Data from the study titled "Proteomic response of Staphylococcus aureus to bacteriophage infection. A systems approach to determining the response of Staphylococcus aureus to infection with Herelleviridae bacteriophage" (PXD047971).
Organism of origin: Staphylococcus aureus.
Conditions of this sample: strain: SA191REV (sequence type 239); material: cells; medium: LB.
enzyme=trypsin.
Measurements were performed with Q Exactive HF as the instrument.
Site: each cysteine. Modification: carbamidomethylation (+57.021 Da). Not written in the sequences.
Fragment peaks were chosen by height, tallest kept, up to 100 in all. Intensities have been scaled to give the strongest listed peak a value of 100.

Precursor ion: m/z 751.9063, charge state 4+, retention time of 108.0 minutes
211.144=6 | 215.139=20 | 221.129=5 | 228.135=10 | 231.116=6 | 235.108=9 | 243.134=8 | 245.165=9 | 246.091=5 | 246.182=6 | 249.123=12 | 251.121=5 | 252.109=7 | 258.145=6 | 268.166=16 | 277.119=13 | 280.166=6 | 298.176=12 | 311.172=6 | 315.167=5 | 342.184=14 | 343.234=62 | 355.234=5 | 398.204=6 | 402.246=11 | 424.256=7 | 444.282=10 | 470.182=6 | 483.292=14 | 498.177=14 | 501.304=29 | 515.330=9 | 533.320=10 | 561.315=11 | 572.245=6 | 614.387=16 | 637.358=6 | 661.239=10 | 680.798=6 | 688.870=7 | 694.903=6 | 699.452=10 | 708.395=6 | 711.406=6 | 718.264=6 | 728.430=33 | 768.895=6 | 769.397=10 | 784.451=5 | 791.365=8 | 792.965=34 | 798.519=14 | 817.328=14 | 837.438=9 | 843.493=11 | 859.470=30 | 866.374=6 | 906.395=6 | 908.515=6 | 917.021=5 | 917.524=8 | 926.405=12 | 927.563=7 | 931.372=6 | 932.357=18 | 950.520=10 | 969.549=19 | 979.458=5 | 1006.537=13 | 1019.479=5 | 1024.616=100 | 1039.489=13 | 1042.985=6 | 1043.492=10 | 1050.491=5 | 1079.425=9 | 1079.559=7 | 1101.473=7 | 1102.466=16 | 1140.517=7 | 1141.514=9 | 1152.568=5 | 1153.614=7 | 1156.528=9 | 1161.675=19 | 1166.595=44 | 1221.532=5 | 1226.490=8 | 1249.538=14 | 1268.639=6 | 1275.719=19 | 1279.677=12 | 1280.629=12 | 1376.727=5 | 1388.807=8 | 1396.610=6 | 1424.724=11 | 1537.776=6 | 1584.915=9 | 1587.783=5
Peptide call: TISNIGSAGGQWFTPVINHPEVAILGIGR 90%
Modifications: none
Elemental formula: C136H214N38O39
Monoisotopic mass: 3003.5930 Da
Share of listed intensity explained: 32%
Bonds covered: 13 of 28
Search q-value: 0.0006
Precursor neutral mass: 3003.596 Da
Residues the ladder does not order: T1-I2, S3-W12, P15-V16, A23-I24, G26-R29
Annotated peaks:
mz,ion
215.139,b2
228.135,GIG internal
258.145,IGS internal
280.166,TPV-H2O internal
298.176,TPV internal
315.167,ISN internal
355.234,AILG internal
398.204,b4-H2O
402.246,y4
424.256,PVIN internal
515.330,y5
561.315,PVINH internal
694.903,y13^2
699.452,y7
784.451,y15-NH3^2
792.965,y15^2
798.519,y8
843.493,y16^2
908.515,y17-NH3^2
917.021,y17^2
917.524,y17^2 13C
927.563,y9
1024.616,y10
1161.675,y11
1275.719,y12
1388.807,y13
1584.915,y15